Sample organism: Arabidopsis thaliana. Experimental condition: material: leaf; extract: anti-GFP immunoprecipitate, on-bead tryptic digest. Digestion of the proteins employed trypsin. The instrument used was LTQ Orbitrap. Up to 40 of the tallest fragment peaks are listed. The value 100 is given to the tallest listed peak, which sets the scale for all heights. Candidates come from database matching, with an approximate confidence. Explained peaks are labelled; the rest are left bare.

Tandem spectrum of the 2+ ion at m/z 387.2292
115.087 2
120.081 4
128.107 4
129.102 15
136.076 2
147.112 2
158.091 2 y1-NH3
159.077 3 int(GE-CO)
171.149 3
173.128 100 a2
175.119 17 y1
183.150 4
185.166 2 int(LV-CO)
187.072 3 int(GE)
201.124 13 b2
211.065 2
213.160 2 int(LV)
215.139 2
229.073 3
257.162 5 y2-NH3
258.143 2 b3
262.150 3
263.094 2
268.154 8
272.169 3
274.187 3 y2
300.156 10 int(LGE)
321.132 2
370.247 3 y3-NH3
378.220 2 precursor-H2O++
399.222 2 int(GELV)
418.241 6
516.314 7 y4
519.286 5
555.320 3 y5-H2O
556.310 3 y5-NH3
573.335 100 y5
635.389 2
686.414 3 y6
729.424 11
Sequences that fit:
1) SLGELVR [very strong, 98%]
PTMs: none; Elemental formula: C33H60N10O11; Precursor mass error: -0.6 ppm; Intensity explained: 77%; Bond coverage: 5 of 6; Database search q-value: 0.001; Precursor neutral mass: 772.444 Da; Stretches of unproven order: E4-L5